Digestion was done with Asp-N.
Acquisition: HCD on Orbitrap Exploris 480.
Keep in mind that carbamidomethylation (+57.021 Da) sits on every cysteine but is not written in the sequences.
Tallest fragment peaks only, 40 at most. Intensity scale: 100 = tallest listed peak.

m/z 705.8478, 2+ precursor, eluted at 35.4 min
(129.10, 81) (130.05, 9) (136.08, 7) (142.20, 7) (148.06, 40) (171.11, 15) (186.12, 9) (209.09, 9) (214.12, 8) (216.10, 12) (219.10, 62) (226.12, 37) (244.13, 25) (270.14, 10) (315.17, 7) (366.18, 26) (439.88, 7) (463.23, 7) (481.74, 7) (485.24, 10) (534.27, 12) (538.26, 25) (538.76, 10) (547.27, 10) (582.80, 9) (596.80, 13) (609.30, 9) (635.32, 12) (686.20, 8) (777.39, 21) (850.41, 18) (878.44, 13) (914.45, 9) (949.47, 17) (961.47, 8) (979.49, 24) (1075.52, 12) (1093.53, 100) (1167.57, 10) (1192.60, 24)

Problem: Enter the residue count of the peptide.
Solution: 14 residues in total.

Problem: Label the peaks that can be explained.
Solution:
148.06	y1
219.10	y2
1167.57	y12
244.13	b2
609.30	b6
777.39	b8
878.44	b9
979.49	b10
1093.53	b11
547.27	b11++
1192.60	b12
596.80	b12++
130.05	y1-H2O
226.12	b2-H2O
961.47	b10-H2O
1075.52	b11-H2O
538.26	b11-H2O++
538.76	b11-NH3++
171.11	VA internal
186.12	NV-CO internal
214.12	NV internal
216.10	TN internal
270.14	PAT internal
315.17	TNV internal
366.18	PGPN internal
463.23	PGPNP internal
485.24	PATTN internal
534.27	PGPNPA internal

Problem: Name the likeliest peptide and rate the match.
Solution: DKPGPNPATTNVAE
Reliability: secure

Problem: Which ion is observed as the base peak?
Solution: m/z 1093.53 is b11: the first 11 residues (DKPGPNPATTN), charge 1+.

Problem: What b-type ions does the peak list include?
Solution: b2, b6, b8, b9, b10, b11 and b12.

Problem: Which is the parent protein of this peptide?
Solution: Eukaryotic translation initiation factor 3 subunit G (LOC113494963, A0A7E5VLY5), residues 80 to 93.